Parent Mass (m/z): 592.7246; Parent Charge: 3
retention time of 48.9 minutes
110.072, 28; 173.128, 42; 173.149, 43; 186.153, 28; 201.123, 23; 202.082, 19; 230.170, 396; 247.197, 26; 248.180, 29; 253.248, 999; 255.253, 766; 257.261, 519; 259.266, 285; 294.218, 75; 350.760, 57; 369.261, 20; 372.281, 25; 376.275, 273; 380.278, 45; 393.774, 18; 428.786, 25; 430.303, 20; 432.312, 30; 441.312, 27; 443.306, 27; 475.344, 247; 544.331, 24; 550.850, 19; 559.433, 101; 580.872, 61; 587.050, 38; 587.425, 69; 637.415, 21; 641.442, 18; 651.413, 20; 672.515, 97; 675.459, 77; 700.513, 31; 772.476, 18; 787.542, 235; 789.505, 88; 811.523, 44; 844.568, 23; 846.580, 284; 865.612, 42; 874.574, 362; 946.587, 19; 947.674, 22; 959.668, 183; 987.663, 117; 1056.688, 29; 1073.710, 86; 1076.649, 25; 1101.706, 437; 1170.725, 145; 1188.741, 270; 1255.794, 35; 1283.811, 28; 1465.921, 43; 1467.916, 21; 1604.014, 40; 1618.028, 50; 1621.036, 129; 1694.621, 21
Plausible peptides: {"[TMT6plex]-K[TMT6plex]ISSINSIVK[TMT6plex]": "secure, 99%"}
Modifications: a TMT 6/10/11-plex tag on the N-terminus, a TMT 6/10/11-plex tag on K1 and a TMT 6/10/11-plex tag on K10 | Formula: C72[13C]12H149N16[15N]3O21 | Share of listed intensity explained: 51% | Bonds covered: 9 of 9 | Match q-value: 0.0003 | Neutral mass: 1775.152 Da | Stretches of unproven order: none
Assigned peaks:
110.072, 28 (?); 173.128, 42 (?); 173.149, 43 (?); 186.153, 28 (?); 201.123, 23 (?); 202.082, 19 (?); 230.170, 396 (tag ion); 247.197, 26 (?); 248.180, 29 (?); 253.248, 999 (?); 255.253, 766 (?); 257.261, 519 (?); 259.266, 285 (?); 294.218, 75 (b1(2+)); 350.760, 57 (b2(2+)); 369.261, 20 (?); 372.281, 25 (?); 376.275, 273 (y1); 380.278, 45 (?); 393.774, 18 (?); 428.786, 25 (b4-H2O(2+)); 430.303, 20 (?); 432.312, 30 (?); 441.312, 27 (?); 443.306, 27 (?); 475.344, 247 (y2); 544.331, 24 (?); 550.850, 19 (?); 559.433, 101 (a1); 580.872, 61 (?); 587.050, 38 (precursor-NH3(3+)); 587.425, 69 (b1); 637.415, 21 (?); 641.442, 18 (?); 651.413, 20 (b8(2+)); 672.515, 97 (a2); 675.459, 77 (y4); 700.513, 31 (b2); 772.476, 18 (y5-NH3); 787.542, 235 (b3); 789.505, 88 (y5); 811.523, 44 (?); 844.568, 23 (?); 846.580, 284 (a4); 865.612, 42 (?); 874.574, 362 (b4); 946.587, 19 (?); 947.674, 22 (?); 959.668, 183 (a5); 987.663, 117 (b5); 1056.688, 29 (?); 1073.710, 86 (a6); 1076.649, 25 (y8); 1101.706, 437 (b6); 1170.725, 145 (b7-H2O); 1188.741, 270 (b7); 1255.794, 35 (?); 1283.811, 28 (b8-H2O); 1465.921, 43 (?); 1467.916, 21 (?); 1604.014, 40 (?); 1618.028, 50 (?); 1621.036, 129 (?); 1694.621, 21 (?)

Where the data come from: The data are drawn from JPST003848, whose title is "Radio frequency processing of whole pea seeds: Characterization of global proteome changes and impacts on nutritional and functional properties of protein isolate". The sample was taken from Lathyrus oleraceus subsp. oleraceus. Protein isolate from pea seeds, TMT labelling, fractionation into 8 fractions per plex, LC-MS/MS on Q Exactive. Digestion: trypsin. The spectra were recorded on Q Exactive.